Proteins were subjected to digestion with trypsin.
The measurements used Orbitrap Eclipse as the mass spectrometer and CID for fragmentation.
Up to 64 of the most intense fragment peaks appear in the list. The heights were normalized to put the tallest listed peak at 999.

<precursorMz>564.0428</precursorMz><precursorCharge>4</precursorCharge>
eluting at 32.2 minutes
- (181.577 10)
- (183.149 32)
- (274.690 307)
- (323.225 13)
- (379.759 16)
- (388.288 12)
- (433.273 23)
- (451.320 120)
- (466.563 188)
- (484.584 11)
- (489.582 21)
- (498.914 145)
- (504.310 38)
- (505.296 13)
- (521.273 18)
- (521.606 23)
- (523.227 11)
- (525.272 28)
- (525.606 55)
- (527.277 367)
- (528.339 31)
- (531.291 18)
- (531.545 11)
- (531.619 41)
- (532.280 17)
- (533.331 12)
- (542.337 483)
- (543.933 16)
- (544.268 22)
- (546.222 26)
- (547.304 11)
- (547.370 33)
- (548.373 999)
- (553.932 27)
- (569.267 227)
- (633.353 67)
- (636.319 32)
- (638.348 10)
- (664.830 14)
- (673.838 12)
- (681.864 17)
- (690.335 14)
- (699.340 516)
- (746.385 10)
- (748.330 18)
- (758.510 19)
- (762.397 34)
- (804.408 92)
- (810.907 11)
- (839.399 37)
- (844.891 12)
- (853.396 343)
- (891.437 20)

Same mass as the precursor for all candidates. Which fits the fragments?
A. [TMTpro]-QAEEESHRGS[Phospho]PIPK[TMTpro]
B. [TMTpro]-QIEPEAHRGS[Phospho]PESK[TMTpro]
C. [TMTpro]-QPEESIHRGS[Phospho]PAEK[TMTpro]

Select A ([TMTpro]-QAEEESHRGS[Phospho]PIPK[TMTpro]).

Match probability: 99%
Assignments: {"y2²⁺": 274.690, "y4²⁺": 379.759, "b1": 433.273, "y1": 451.320, "b2": 504.310, "y2": 548.373, "b12³⁺": 569.267, "b3": 633.353, "b8²⁺": 636.319, "y8²⁺": 638.348, "b9²⁺": 664.830, "y9²⁺": 681.864, "b10-H3PO4²⁺": 699.340, "y10²⁺": 746.385, "b10²⁺": 748.330, "y4": 758.510, "b4": 762.397, "b12-H3PO4²⁺": 804.408, "y11²⁺": 810.907, "b12-NH3²⁺": 844.891, "b12²⁺": 853.396, "b5": 891.437}